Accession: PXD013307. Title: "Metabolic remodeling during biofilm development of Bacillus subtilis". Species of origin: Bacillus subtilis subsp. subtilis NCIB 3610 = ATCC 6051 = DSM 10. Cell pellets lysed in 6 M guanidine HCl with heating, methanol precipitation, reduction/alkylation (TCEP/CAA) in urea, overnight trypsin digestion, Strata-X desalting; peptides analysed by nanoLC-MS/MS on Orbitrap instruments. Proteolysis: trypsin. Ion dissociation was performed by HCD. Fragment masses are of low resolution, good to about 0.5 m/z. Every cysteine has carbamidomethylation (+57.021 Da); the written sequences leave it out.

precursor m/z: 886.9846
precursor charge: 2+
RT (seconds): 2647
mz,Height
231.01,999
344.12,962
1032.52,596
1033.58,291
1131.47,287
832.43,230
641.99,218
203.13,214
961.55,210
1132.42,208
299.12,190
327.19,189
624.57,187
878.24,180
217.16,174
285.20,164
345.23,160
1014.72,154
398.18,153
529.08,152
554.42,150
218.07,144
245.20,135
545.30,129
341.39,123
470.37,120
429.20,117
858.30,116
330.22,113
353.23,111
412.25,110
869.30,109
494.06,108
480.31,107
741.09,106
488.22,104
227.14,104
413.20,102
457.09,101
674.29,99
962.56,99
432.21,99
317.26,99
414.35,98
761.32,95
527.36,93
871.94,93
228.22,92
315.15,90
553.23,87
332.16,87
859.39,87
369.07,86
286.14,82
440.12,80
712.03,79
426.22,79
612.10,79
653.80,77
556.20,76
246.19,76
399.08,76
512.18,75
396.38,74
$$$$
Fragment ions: 231.01 = b2, 344.12 = b3, 1032.52 = y9, 1033.58 = y9 isotope, 1131.47 = y10, 832.43 = y7, 203.13 = a2, 961.55 = y8, 1132.42 = y10 isotope, 327.19 = y2-H2O, 345.23 = y2, 545.30 = y4, 429.20 = a4, 457.09 = b4, 674.29 = y5, 962.56 = y8 isotope, 432.21 = y3, 761.32 = y6, 553.23 = b5-H2O, 440.12 = b4-NH3
ID: TELINAVAEASELSK(but)K
Probability correct: 65%
Next best: TELINAVAEASELSKK(but) [25%]
Too few site-determining ions to place the modification firmly.
Organism: Bacillus subtilis